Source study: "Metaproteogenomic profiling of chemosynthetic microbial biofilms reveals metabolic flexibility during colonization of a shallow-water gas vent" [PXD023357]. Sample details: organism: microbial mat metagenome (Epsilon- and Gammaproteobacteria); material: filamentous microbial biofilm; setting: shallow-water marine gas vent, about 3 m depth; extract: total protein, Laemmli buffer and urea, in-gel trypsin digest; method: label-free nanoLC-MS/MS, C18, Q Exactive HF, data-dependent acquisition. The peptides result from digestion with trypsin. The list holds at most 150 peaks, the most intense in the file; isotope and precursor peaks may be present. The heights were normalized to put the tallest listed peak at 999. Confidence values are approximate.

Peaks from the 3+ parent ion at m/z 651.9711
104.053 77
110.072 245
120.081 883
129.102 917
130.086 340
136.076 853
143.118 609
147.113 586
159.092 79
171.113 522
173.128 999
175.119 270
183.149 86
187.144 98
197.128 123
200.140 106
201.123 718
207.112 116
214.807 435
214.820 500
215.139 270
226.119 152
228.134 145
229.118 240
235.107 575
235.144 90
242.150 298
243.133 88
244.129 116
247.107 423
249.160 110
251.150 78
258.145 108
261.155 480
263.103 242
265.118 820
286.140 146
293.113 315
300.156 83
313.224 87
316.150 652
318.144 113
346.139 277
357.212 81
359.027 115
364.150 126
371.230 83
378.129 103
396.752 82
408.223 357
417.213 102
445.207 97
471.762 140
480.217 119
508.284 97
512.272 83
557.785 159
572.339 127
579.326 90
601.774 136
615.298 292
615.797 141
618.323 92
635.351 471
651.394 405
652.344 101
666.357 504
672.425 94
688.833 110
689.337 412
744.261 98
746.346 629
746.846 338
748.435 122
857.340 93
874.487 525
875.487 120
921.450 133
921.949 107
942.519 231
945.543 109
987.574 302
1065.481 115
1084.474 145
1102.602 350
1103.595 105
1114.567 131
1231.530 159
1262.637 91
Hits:
#1 EYAVDFDGDGHINLFNK (prob. 0.99)
Mods: none
Chemical formula: C88H124N22O29
Precursor mass error: +0.5 ppm
Intensity explained: 41%
Backbone bonds with an ion: 12 of 16
Ions assigned:
- 147.113: y1 +K
- 261.155: y2 +N
- 408.223: y3 +F
- 635.351: y5 +NL
- 748.435: y6 +I
- 942.519: y8 +GH
- 471.762: y8++
- 1114.567: y10 +GD
- 557.785: y10++
- 615.298: y11++ +D
- 688.833: y12++ +F
- 746.346: y13++ +D
- 293.113: b2 +EY
- 364.150: b3 +A
- 129.102: y1-H2O
- 130.086: y1-NH3
- 244.129: y2-NH3
- 618.323: y5-NH3
- 346.139: b3-H2O
- 445.207: b4-H2O
- 265.118: a2
- 286.140: AVD internal
- 378.129: DFD internal
- 110.072: H immonium
- 120.081: F immonium
- 136.076: Y immonium
- 615.797: y11++ 13C
- 746.846: y13++ 13C